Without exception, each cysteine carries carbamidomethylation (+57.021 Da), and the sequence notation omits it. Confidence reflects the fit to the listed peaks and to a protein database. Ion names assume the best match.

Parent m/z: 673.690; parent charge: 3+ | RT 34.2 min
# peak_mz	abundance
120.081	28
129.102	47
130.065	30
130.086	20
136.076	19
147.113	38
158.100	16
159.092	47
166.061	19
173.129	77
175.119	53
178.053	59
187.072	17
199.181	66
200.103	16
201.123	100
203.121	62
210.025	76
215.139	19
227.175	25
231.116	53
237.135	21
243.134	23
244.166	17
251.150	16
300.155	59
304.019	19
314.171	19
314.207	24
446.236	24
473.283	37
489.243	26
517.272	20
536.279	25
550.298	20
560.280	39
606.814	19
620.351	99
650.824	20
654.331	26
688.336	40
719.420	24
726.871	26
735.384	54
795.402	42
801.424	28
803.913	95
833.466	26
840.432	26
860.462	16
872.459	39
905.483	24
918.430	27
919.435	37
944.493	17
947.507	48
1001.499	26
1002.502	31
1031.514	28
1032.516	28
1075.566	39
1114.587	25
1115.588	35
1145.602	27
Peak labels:
120.081 immonium F
175.119 y1
187.072 b2
300.155 b3
446.236 internal FALN
473.283 y4
550.298 b5
606.814 y10^2
620.351 y5
650.824 b12^2
719.420 y6
726.871 y13-NH3^2
735.384 y13^2
795.402 y14-NH3^2
803.913 y14^2
833.466 y7
860.462 y15^2
944.493 b9
947.507 y8
1075.566 y9
Putative IDs:
#1 ADIIHGSLHQNNVFALNR (prob. 99%)
Mods: none; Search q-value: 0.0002; Observed mass: 2018.048 Da; Stretches of unproven order: A1-D2, G6-L8, A15-N17
Apparently also in the isolation window: MVLEALQAGEQR (2+), giving b2 231.116, y4 489.243, y5 560.280, y6 688.336, y7 801.424, y8 872.459, y9 1001.499, y10 1114.587

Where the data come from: Derived from Homo sapiens. Protease: trypsin. Setup: Q Exactive HF, HCD.